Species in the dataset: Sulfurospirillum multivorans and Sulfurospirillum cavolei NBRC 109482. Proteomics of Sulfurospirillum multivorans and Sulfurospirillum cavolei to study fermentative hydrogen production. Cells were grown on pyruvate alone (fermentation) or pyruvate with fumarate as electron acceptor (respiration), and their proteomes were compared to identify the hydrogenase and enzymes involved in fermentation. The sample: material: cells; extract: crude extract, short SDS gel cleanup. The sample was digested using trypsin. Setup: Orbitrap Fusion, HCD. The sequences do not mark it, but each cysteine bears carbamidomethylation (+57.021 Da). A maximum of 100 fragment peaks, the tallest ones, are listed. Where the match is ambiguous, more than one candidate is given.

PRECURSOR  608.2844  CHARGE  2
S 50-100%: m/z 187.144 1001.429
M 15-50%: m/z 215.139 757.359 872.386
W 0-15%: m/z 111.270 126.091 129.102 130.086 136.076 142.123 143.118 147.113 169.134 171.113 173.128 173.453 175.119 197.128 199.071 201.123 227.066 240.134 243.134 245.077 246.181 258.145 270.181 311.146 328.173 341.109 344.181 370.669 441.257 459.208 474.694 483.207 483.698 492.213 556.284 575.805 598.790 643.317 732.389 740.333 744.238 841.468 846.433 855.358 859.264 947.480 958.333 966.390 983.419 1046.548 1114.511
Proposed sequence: TIEDNSDIH[Oxidation]R (confidence 0.90)
Error: +1.2 ppm
Explained intensity: 80%
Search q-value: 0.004
Protein: Lon protease (lon, A0AA86AM78)
Location: 156-165
Species: Sulfurospirillum multivorans
Order not shown by the fragments: none
Explained peaks:
187.144  a2
1001.429  y8
872.386  y7
215.139  b2
757.359  y6
983.419  y8-H2O
643.317  y5
441.257  y3
556.284  y4
175.119  y1
328.173  y2
197.128  b2-H2O
740.333  y6-NH3
344.181  b3
855.358  y7-NH3
243.134  internal-IE
311.146  y2-NH3
227.066  internal-ED-H2O
492.213  y8-H2O(2+)
245.077  internal-ED
370.669  y6-NH3(2+)
1114.511  y9
459.208  b4